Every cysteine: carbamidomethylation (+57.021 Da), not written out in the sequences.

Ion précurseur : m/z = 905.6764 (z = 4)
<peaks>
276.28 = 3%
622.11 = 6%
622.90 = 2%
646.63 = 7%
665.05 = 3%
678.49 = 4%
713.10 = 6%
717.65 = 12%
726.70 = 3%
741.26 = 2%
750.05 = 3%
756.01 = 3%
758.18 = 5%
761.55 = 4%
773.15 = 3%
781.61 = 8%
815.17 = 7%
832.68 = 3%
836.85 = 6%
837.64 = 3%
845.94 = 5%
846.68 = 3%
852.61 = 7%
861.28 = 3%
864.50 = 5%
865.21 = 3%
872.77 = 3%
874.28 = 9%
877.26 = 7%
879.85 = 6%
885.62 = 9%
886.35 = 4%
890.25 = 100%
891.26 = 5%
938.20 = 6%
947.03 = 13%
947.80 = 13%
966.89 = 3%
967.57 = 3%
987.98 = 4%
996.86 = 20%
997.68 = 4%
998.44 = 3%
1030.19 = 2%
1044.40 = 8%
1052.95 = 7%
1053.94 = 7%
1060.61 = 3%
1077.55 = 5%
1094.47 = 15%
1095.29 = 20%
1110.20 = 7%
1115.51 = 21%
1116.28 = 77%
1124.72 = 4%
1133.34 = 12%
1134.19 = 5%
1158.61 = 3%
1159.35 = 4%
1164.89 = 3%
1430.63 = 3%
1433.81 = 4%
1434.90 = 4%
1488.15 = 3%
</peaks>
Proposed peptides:
1. DVM(+15.99)QNHLLQM(+15.99)LCLVAMEKPASTNSDDVRDEK (98%)
Bond coverage: 12 of 30; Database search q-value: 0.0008; Source protein: Glucose-6-phosphate 1-dehydrogenase (G6PD, P11413); Position in protein: 258-288; Species: Homo sapiens; Measured neutral mass: 3618.676 Da; Order not shown by the fragments: D1-H6, M10-L11, A15-M16, P19-D25, D26-D29, E30-K31
Identified fragments: b29^3 at 1115.51, y18^2 at 996.86, b9 at 1095.29, b18^2 at 1094.47, y17^2 at 947.03, y13^2 at 717.65, y20^2 at 1133.34, y14^2 at 781.61, y19^2 at 1052.95, y15^2 at 845.94, b14^2 at 864.50, b11^2 at 678.49, y6 at 761.55, y13 at 1433.81, y13 13C at 1434.90, b8 at 967.57, y2 at 276.28, b6 at 741.26, b17^2 at 1030.19

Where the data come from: The sample was prepared from Homo sapiens. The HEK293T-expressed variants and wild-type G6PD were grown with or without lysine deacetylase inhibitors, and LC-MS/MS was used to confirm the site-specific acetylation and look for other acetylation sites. Conditions of this sample: strain: HEK293T; material: Flag-immunopurified G6PD from cells; genotype: wild-type G6PD; extract: in-gel trypsin digest of G6PD band. For digestion, trypsin was used. How were the spectra acquired? On LTQ Orbitrap, using CID. Fragments were measured at unit resolution, so match them within 0.5 m/z.